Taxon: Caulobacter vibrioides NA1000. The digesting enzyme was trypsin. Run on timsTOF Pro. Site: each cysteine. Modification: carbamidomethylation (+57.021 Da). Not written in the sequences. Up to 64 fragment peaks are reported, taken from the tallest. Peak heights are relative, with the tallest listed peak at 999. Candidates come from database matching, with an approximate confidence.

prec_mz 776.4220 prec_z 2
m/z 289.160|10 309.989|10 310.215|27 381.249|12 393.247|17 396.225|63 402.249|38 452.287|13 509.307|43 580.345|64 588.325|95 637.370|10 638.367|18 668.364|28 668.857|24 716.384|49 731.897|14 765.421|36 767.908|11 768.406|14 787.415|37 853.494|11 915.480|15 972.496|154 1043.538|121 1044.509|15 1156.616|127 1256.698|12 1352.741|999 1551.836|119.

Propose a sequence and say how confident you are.
AQPVLAGQAQWLNR
Probability correct: 99%

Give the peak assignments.
289.160: y2, 381.249: int(PVLA), 396.225: b4, 402.249: y3, 509.307: b5, 580.345: b6, 588.325: y4, 637.370: b7, 668.364: y12-NH3^2, 716.384: y5, 765.421: b8, 767.908: precursor-NH3^2, 768.406: precursor-NH3^2 M+1, 787.415: y6, 915.480: y7, 972.496: y8, 1043.538: y9, 1156.616: y10, 1352.741: y12, 1551.836: precursor

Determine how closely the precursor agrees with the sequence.
Calc. m/z 776.4232, error -1.5 ppm.

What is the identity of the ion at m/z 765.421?
The peak at m/z 765.421 is b8: the first 8 residues (AQPVLAGQ), charge 1+.

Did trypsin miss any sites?
None present.